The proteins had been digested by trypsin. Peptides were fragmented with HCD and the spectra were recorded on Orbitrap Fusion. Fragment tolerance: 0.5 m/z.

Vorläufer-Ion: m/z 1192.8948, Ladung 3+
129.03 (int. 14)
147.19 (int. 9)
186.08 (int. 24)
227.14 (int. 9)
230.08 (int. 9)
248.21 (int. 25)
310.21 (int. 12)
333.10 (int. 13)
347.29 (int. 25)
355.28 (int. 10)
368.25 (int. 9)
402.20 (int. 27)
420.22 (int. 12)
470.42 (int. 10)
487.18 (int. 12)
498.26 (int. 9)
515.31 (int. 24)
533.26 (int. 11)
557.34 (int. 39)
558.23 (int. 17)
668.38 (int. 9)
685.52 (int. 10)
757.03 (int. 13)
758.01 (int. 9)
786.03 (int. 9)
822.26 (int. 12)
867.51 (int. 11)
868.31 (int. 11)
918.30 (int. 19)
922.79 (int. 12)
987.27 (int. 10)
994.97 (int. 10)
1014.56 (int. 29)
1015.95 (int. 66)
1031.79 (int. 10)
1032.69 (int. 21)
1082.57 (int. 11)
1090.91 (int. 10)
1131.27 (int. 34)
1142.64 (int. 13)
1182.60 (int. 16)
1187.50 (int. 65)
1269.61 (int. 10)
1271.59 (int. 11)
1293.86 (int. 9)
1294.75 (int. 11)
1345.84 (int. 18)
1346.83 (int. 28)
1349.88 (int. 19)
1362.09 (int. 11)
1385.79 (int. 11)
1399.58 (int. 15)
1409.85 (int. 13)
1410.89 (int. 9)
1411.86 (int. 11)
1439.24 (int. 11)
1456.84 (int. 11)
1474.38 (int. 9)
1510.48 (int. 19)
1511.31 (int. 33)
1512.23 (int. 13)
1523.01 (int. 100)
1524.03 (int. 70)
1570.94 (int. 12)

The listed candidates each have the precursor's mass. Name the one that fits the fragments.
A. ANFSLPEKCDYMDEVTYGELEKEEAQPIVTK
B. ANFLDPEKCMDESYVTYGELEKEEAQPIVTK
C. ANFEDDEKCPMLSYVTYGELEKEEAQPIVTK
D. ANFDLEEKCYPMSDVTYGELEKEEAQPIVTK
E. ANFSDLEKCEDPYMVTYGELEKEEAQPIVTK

ANFSLPEKCDYMDEVTYGELEKEEAQPIVTK (A).

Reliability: 0.99
Labelled peaks: 1523.01 = y26++ | 1015.95 = y26+++ | 557.34 = y5+ | 1131.27 = y29+++ | 1014.56 = y9+ | 1346.83 = b23++ | 402.20 = b4-H2O+ | 248.21 = y2+ | 347.29 = y3+ | 186.08 = b2+ | 515.31 = b5-H2O+ | 1032.69 = b18++ | 918.30 = y16++ | 1345.84 = y23++ | 558.23 = y5+ iso1 | 1399.58 = b12+ | 129.03 = y1-H2O+ | 1409.85 = y24++ | 1142.64 = y10+ | 333.10 = b3+ | 420.22 = b4+ | 922.79 = b16++ | 822.26 = b14++ | 1570.94 = y14+ or y27-NH3++ | 867.51 = y15++ or y8-H2O+ | 533.26 = b5+ | 1271.59 = y11+ | 685.52 = y6+ | 994.97 = b17-H2O++ | 1474.38 = y25++ | 668.38 = y6-NH3+ | 147.19 = y1+ | 786.03 = y14++